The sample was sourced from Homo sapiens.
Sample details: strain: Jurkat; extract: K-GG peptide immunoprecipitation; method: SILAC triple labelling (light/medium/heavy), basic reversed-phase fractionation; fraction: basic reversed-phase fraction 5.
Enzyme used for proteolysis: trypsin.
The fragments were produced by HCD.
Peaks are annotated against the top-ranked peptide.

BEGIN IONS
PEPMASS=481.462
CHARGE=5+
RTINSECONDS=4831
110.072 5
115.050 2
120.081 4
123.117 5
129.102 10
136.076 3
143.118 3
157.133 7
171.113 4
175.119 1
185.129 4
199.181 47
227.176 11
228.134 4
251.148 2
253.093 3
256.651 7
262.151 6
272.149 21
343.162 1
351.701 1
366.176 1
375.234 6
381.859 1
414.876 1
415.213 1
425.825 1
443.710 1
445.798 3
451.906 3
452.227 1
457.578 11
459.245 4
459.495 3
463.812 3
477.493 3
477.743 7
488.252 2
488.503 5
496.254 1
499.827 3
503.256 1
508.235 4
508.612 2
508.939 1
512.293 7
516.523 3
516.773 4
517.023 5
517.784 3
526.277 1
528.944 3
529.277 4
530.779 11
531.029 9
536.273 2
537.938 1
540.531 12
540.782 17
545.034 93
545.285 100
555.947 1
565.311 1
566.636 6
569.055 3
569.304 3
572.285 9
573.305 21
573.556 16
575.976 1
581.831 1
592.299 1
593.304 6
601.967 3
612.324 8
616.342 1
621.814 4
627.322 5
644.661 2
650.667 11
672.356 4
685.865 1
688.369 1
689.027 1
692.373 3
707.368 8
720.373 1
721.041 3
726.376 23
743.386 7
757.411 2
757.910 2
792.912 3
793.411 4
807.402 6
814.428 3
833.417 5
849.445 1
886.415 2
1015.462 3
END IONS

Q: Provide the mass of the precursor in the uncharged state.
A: Taking the proton mass 1.00728 off the m/z and then multiplying by 5 gives 2402.274 Da.

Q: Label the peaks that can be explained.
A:
  110.072 H immonium
  175.119 y1
  199.181 a2
  227.176 b2
  228.134 internal LGG
  256.651 y4^2
  262.151 y2
  343.162 internal GGLD
  366.176 internal LDH
  375.234 y3
  381.859 y9^3
  414.876 y10^3
  415.213 y10^3 13C
  443.710 y7^2
  457.578 y11^3
  508.235 y8^2
  512.293 y4
  528.944 y13^3
  529.277 y13^3 13C
  566.636 y14^3
  572.285 y9^2
  612.324 y15^3
  621.814 y10^2
  627.322 y5
  650.667 y16^3
  685.865 y11^2
  688.369 y17^3
  707.368 y18^3
  743.386 y12^2
  792.912 y13^2
  793.411 y13^2 13C
  849.445 y14^2
  886.415 y7
  1015.462 y8

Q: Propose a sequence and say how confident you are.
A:
- LLGGLDHIVDKVKEC(cam)VDHLSR: 99%

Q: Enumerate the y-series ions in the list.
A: y1, y2, y3, y4, y5, y7, y8, y9, y10, y11, y12, y13, y14, y15, y16, y17 and y18.

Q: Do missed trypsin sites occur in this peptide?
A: 2 in total, after K11 and K13.